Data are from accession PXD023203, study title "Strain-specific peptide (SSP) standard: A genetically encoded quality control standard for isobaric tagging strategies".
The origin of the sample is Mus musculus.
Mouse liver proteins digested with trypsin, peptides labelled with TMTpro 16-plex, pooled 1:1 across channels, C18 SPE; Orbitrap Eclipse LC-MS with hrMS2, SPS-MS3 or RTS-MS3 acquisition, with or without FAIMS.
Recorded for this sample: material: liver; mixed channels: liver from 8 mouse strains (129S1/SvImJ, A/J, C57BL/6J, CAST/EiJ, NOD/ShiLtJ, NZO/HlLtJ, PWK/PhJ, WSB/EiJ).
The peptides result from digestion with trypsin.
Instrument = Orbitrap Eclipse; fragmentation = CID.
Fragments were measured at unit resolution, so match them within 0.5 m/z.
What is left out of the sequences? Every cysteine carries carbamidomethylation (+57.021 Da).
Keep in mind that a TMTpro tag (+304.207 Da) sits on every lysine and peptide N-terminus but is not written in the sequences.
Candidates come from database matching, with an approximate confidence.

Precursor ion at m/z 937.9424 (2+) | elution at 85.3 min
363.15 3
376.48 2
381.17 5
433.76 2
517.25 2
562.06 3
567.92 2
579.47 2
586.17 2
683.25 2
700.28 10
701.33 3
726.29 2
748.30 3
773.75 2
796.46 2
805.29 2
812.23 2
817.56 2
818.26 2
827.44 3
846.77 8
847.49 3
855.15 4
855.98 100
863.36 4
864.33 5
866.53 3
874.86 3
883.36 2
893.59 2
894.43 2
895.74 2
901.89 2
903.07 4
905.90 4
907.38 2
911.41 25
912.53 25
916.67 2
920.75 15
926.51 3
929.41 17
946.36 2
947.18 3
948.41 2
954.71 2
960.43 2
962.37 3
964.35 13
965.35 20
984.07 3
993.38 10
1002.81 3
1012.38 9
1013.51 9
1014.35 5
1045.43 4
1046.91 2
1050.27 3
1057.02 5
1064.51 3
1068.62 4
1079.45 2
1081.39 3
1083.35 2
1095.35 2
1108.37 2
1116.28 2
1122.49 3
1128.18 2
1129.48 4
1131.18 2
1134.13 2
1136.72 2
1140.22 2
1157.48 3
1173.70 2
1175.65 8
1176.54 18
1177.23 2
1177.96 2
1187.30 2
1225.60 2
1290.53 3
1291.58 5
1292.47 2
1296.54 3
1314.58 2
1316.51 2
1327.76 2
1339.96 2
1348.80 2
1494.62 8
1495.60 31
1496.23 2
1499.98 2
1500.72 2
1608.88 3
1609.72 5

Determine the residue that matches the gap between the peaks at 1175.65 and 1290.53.
Observed 114.88, residue mass 115.03, matched to aspartate (D).

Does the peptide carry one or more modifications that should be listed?
None.

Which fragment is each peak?
ion	m/z
y3	381.17
y6	700.28
y7	863.36
y8	964.35
b6	911.41
b7	1012.38
b8	1175.65
b9	1290.53
b11	1494.62
y3-H2O	363.15
y6-NH3	683.25
y8-H2O	946.36
y9-H2O	1045.43
y11-NH3	1296.54
b6-H2O	893.59
b8-H2O	1157.48
y6 M+1	701.33

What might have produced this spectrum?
{"AGEYSVTYDGFNTF": "99%"}

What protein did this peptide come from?
Major urinary protein 11 (Mup11, P04938), residues 96 to 109; the same sequence is also encoded elsewhere (other genes: 17).

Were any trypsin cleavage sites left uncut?
It has none.